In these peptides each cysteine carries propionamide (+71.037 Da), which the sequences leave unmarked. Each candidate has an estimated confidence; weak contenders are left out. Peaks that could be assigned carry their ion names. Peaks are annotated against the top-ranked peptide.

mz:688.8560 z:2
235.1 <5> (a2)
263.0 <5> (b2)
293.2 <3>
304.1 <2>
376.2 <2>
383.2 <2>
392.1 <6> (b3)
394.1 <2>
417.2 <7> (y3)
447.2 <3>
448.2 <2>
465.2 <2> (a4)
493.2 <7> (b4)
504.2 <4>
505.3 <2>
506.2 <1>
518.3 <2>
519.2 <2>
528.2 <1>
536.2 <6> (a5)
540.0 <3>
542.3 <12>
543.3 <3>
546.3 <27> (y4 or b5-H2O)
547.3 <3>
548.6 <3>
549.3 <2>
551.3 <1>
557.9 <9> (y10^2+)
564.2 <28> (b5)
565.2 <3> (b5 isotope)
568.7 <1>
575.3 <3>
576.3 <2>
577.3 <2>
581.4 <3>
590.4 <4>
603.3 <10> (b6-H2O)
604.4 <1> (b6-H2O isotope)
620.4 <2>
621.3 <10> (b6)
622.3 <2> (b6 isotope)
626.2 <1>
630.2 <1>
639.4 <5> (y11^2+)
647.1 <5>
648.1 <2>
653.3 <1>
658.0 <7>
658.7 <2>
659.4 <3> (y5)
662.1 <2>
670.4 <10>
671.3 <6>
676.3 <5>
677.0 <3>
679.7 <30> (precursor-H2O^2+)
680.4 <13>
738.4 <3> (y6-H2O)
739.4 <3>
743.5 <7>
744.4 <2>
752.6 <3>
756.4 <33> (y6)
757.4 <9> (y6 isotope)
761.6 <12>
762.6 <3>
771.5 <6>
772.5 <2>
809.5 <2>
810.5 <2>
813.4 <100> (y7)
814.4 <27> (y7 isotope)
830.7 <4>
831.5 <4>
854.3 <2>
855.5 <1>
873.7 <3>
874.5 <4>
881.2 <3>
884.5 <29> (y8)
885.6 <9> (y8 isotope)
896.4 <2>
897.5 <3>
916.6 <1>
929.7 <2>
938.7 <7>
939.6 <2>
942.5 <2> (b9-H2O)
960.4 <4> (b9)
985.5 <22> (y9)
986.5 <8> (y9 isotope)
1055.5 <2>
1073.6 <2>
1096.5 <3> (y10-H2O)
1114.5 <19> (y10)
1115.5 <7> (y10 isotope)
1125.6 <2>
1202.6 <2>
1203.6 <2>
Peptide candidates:
#1 VYETAGPIEIER, probability 0.99
Mods: none
Molecular formula: C61H97N15O21
Monoisotopic mass: 1375.6983 Da
Error: -0.7 ppm
Intensity explained: 67%
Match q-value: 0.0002
Neutral mass: 1375.697 Da
Order not fixed by the main ion series: I8-E9, I10-R12

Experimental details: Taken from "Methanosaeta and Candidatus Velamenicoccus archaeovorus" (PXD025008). Sample conditions: run type: fraction series; organism: Methanosaeta and Candidatus Velamenicoccus archaeovorus (enrichment culture); material: cells; medium: methanogenic medium with limonene as carbon source; extract: 10 000 S pellet (10kS cells); fraction: gel slice 02. The proteins were cleaved with trypsin. The spectra come from LTQ Orbitrap Velos, and fragmentation was by CID. MS2 resolution: low (0.5 m/z tolerance).